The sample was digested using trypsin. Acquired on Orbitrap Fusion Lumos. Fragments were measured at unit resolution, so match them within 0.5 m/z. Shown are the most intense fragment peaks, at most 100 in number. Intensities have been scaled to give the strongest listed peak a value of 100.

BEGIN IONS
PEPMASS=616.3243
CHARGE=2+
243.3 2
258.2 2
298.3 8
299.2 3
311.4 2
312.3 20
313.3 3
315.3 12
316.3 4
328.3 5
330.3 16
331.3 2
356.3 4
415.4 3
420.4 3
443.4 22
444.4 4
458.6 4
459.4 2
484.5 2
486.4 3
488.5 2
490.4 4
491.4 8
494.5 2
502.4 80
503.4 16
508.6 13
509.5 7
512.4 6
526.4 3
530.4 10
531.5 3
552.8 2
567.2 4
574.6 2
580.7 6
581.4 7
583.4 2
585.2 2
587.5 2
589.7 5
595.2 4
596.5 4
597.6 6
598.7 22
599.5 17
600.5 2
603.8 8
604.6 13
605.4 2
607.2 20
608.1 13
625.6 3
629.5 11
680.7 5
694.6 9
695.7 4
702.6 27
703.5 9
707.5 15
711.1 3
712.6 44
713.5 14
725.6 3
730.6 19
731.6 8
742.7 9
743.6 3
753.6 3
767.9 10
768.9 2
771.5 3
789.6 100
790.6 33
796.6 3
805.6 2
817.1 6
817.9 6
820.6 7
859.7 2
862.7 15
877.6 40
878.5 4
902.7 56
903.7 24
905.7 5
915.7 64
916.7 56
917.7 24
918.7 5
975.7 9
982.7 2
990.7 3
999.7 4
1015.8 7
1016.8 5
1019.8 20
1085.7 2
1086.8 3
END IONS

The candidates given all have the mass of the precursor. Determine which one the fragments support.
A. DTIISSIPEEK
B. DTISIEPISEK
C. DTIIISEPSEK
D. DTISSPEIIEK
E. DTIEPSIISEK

Choice A, DTIISSIPEEK.

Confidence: 99%
Fragment assignments: {"b3-H2O": 312.3, "b3": 330.3, "a4": 415.4, "b4": 443.4, "b4 M+1": 444.4, "y4-H2O": 484.5, "y4": 502.4, "y4 M+1": 503.4, "y9^2+": 508.6, "b5-H2O": 512.4, "b5": 530.4, "b5 M+1": 531.5, "y6": 702.6, "y6 M+1": 703.5, "b7-H2O": 712.6, "b7-H2O M+1": 713.5, "b7": 730.6, "b7 M+1": 731.6, "y7-H2O": 771.5, "y7": 789.6, "y7 M+1": 790.6, "y8": 902.7, "y8 M+1": 903.7, "y9": 1015.8, "y9 M+1": 1016.8, "b10": 1085.7}